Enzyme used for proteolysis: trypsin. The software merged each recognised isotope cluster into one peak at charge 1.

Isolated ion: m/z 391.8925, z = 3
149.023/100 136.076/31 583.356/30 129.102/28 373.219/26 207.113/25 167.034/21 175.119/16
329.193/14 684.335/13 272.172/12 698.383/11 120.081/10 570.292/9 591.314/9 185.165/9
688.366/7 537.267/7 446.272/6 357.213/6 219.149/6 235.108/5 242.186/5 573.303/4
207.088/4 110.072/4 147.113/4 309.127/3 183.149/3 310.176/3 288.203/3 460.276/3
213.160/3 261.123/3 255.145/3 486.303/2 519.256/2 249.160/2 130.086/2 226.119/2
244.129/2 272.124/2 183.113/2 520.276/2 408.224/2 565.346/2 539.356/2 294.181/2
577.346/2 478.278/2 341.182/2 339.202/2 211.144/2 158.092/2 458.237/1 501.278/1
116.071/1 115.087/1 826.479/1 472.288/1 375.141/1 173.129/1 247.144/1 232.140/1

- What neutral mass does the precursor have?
  1172.656 Da, found by subtracting 1.00728 from the m/z and multiplying the difference by 3.

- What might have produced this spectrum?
  #1 AYLKDPITPR: 0.99

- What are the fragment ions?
  136.076  imm. Y
583.356  y5
373.219  y3
207.113  a2
175.119  y1
272.172  y2
698.383  y6
591.314  b5
688.366  b6
357.213  int. LKD
235.108  b2
573.303  b5-H2O
255.145  y2-NH3
486.303  y4
520.276  int. YLKD
565.346  y5-H2O
341.182  y6-NH3 2+
158.092  y1-NH3
826.479  y7

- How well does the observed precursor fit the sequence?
  Against the calculated m/z of 391.8924, the error is +0.3 ppm.